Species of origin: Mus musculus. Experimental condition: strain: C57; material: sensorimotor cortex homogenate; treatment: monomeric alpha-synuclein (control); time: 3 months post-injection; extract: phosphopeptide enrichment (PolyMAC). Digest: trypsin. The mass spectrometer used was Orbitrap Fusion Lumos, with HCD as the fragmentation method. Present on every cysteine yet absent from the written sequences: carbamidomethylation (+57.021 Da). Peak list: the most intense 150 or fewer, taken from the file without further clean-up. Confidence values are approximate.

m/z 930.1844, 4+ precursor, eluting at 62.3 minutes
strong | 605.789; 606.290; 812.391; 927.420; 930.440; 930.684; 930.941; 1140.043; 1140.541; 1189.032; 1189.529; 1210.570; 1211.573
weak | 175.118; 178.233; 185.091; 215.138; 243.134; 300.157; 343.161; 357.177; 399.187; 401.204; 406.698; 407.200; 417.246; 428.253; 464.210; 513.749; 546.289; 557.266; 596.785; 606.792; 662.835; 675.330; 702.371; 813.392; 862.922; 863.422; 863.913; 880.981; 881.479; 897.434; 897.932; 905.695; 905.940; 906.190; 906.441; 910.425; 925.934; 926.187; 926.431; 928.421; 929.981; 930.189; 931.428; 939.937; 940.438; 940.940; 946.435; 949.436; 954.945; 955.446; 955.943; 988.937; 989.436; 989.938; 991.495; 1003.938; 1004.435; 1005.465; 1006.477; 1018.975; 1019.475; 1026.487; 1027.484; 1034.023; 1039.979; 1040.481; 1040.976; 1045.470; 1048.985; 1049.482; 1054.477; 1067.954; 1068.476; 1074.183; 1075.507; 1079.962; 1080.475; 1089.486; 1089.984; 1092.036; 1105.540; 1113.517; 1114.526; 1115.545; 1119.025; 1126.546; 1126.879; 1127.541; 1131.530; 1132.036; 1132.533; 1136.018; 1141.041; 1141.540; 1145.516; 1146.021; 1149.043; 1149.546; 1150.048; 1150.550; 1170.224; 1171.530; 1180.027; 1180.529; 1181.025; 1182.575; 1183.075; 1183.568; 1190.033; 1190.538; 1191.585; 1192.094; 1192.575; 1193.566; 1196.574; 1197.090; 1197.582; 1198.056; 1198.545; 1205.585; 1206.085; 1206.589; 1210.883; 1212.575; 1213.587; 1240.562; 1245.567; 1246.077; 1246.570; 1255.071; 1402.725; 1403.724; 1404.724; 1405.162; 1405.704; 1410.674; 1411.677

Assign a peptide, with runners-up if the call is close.
LEGTPACRPSEAALRDS(+79.97)DTSISIPSVDHEELER (prob. 0.85); or LEGTPACRPS(+79.97)EAALRDSDTSISIPSVDHEELER (prob. 0.10)

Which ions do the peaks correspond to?
y1 175.12, y3 417.25, y4 546.29, y5 675.33, y6 812.39, y6^2 406.70, y7 927.42, y7^2 464.21, y8 1026.49, y8^2 513.75, y9 1113.52, y9^2 557.27, y10 1210.57, y10^2 605.79, y12 1410.67, b2 243.13, b3 300.16, b4 401.20, b11 1198.55, b16^2 862.92, b17^2 946.44, b18^2 1003.94, y10-H2O 1192.58, y10-H2O^2 596.79, y17-NH3^2 988.94, b17-H3PO4^2 897.43, b18-H3PO4^2 954.95, b19-H3PO4^2 1005.47, b20-H3PO4^2 1048.99, b21-H3PO4^2 1105.54, b21-H2O^2 1145.52, b22-H3PO4^2 1149.04, b22-H2O^2 1189.03, b23-H3PO4^2 1205.59, b23-H2O^2 1245.57, a2 215.14, prec-H3PO4^4 905.70, prec-NH3^4 925.93, prec^4 930.19, int PS 185.09, int PSVD 399.19, y6^2+i 407.20, y10^2+i 606.29, y10^2+2i 606.79, y6+i 813.39, b16^2+i 863.42, b17-H3PO4^2+i 897.93, prec-H3PO4^4+i 905.94, prec-H3PO4^4+2i 906.19, prec-H3PO4^4+3i 906.44, prec-NH3^4+i 926.19, prec-NH3^4+2i 926.43, y7+i 928.42, b18-H3PO4^2+i 955.45, b18-H3PO4^2+2i 955.94, y17-NH3^2+i 989.44, y17-NH3^2+2i 989.94, b18^2+i 1004.44, y8+i 1027.48, b20-H3PO4^2+i 1049.48, y9+i 1114.53, b21-H2O^2+i 1146.02, b22-H3PO4^2+i 1149.55, b22-H3PO4^2+2i 1150.05, b22-H3PO4^2+3i 1150.55, b22-H2O^2+i 1189.53, b22-H2O^2+2i 1190.03, b22-H2O^2+3i 1190.54, b23-H3PO4^2+i 1206.09, b23-H3PO4^2+2i 1206.59, y10+i 1211.57, y10+2i 1212.58, y10+3i 1213.59, b23-H2O^2+i 1246.08, b23-H2O^2+2i 1246.57, y12+i 1411.68

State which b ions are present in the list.
b2, b3, b4, b11, b16, b17 and b18.

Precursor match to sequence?
m/z calculated: 930.1820. Resulting error: +2.6 ppm.

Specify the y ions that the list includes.
y1, y3, y4, y5, y6, y7, y8, y9, y10 and y12.